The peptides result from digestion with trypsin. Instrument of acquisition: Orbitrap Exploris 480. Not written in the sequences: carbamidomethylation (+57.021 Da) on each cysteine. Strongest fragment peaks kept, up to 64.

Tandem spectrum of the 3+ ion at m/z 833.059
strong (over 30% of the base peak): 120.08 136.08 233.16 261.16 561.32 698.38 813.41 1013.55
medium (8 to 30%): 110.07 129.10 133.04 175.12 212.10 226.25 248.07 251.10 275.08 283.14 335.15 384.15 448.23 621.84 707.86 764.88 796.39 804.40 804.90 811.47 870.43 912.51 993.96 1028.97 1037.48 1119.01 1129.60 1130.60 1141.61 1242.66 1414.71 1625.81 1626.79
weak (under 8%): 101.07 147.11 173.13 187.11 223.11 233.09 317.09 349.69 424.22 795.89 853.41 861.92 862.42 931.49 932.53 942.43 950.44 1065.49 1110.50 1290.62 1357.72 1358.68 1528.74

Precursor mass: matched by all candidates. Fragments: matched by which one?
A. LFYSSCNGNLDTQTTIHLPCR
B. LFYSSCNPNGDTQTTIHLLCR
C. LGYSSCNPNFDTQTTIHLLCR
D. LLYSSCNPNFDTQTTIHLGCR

B, LFYSSCNPNGDTQTTIHLLCR. b and y ions that find a matching peak: 11 for A, 25 for B, 12 for C and 2 for D.

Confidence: firm, 99%
Labelled peaks: 175.12 y1 | 335.15 y2 | 448.23 y3 | 561.32 y4 | 698.38 y5 | 349.69 y5++ | 811.47 y6 | 912.51 y7 | 1013.55 y8 | 1141.61 y9 | 1242.66 y10 | 621.84 y10++ | 1414.71 y12 | 707.86 y12++ | 1528.74 y13 | 764.88 y13++ | 1625.81 y14 | 813.41 y14++ | 870.43 y15++ | 950.44 y16++ | 993.96 y17++ | 1037.48 y18++ | 1119.01 y19++ | 261.16 b2 | 424.22 b3 | 804.40 y14-H2O++ | 804.90 y14-NH3++ | 861.92 y15-NH3++ | 1028.97 y18-NH3++ | 1110.50 y19-NH3++ | 233.16 a2 | 212.10 int. NP | 223.11 int. YS-CO | 233.09 int. YS-H2O | 248.07 int. SC | 251.10 int. YS | 275.08 int. CN | 384.15 int. PNGD | 101.07 immonium Q | 110.07 immonium H | 120.08 immonium F | 133.04 immonium C(cam) | 136.08 immonium Y | 862.42 y15-NH3++ isotope